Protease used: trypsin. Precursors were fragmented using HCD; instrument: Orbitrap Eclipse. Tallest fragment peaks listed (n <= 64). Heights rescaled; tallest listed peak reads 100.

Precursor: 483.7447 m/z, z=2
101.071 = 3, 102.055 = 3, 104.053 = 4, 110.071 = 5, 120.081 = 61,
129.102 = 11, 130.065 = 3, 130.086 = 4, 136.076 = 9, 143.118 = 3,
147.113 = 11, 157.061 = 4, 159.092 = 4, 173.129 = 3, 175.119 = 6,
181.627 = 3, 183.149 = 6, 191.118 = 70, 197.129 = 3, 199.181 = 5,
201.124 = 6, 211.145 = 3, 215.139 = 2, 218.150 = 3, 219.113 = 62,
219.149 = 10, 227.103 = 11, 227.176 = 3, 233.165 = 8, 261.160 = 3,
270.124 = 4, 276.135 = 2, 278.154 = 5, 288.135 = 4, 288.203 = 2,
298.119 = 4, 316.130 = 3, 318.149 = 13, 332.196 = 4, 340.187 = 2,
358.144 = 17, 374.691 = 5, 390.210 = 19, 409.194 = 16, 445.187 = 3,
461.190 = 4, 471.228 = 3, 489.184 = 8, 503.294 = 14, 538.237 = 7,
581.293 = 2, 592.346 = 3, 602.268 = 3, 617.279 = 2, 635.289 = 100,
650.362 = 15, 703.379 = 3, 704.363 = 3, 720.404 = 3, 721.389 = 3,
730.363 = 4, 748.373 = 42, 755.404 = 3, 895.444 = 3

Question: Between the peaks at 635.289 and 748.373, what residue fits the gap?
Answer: The gap is 113.084, which matches leucine or isoleucine (L/I), residue mass 113.084.

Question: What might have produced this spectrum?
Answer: AFLPEMMK - secure

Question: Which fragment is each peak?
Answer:
ion	m/z
immonium E	102.055
immonium M	104.053
immonium F	120.081
y1-H2O	129.102
y1-NH3	130.086
y1	147.113
internal-LP-CO	183.149
a2	191.118
internal-LP	211.145
b2	219.113
internal-PE	227.103
internal-FL-CO	233.165
internal-FL	261.160
y2	278.154
y5++	318.149
b3	332.196
internal-LPE	340.187
internal-PEM	358.144
y6++	374.691
y3	409.194
internal-LPEM	471.228
internal-PEMM	489.184
y4	538.237
y5-H2O	617.279
y5	635.289
y6-H2O	730.363
y6	748.373
y7	895.444

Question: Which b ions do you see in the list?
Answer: b2 and b3.

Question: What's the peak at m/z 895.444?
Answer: The signal at m/z 895.444 corresponds to y7, namely the last 7 residues (FLPEMMK), charge 1+.

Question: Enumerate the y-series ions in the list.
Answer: y1, y2, y3, y4, y5, y6 and y7.

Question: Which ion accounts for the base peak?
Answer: That's y5 at m/z 635.289, in other words the last 5 residues (PEMMK), charge 1+.